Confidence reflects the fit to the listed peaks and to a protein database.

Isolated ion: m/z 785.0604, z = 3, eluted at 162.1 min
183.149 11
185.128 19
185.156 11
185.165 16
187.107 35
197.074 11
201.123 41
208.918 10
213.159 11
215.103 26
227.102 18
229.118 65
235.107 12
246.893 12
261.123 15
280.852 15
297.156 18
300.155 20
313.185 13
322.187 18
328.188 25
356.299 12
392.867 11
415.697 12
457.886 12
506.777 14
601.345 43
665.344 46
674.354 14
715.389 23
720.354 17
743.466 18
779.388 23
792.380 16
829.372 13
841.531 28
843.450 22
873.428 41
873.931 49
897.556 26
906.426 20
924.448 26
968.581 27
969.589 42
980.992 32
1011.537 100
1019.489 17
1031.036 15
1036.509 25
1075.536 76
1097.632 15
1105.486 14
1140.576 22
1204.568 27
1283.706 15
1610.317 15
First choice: LADLNFYQAIEPAQNPM(ox)VFR [90%]
Modified residues: oxidation on M17 | Chemical formula: C107H161N27O31S | Theoretical neutral mass: 2352.1573 Da | Error: +0.9 ppm | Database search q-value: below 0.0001 | Organism: Chlorobaculum tepidum | Measured neutral mass: 2352.159 Da | Stretches of unproven order: L1-A2, L4-F6, Y7-A9, P12-Q14, P16-V18, F19-R20
What each peak is:
185.128 → b2
297.156 → int(PAQ)
300.155 → b3
313.185 → int(QAI)
322.187 → y2
601.345 → y5-CH4SO
665.344 → y5
674.354 → b6
715.389 → y6-CH4SO
779.388 → y6
843.450 → y7-CH4SO
1011.537 → y9-CH4SO
1019.489 → b9-NH3
1036.509 → b9
1075.536 → y9
1140.576 → y10-CH4SO
1204.568 → y10

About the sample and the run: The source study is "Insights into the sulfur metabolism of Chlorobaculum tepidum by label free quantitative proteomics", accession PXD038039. Species of origin: Chlorobaculum tepidum TLS. Experimental condition: material: whole cell lysate; time: 40 hours post incubation. Cleavage enzyme: trypsin. These are HCD spectra.